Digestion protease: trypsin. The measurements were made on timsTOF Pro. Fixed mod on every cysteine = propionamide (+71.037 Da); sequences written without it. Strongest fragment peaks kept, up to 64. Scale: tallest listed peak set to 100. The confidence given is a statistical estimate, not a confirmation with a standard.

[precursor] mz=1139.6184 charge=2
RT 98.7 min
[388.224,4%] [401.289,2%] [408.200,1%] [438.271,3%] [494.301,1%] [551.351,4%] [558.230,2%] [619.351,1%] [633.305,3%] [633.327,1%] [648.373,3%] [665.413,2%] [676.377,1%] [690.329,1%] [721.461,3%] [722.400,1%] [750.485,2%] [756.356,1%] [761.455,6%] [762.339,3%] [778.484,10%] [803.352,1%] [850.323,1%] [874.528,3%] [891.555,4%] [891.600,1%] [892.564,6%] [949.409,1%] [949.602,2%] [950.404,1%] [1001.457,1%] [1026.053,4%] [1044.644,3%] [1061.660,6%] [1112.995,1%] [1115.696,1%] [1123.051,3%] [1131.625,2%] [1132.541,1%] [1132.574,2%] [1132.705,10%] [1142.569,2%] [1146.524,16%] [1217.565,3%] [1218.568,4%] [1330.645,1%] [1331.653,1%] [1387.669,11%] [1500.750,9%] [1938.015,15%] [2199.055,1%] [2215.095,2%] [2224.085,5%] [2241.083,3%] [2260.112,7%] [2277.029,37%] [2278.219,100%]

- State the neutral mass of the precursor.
  2277.222 Da [(m/z − 1.00728) × 2].

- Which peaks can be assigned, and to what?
  388.22 (y4) | 438.27 (b4) | 551.35 (b5) | 633.31 (y6) | 648.37 (b6-NH3) | 750.49 (a7) | 761.46 (b7-NH3) | 762.34 (y7) | 778.48 (b7) | 874.53 (b8-NH3) | 891.56 (b8) | 1026.05 (y19++) | 1044.64 (b10-NH3) | 1061.66 (b10) | 1132.71 (b11) | 1146.52 (y10) | 1217.57 (y11) | 1218.57 (y11 isotope) | 1330.65 (y12) | 1331.65 (y12 isotope) | 1387.67 (y13) | 1500.75 (y14) | 1938.02 (y18) | 2278.22 (prec)

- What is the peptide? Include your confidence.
  LNLPINIIGLAPLCENMPSGK, probability 0.99

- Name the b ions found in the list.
  b4, b5, b7, b8, b10 and b11.

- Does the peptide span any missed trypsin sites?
  The peptide contains none.

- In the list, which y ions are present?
  y4, y6, y7, y10, y11, y12, y13, y14, y18 and y19.

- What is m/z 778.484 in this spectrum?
  m/z 778.484 represents b7, namely the first 7 residues (LNLPINI), charge 1+.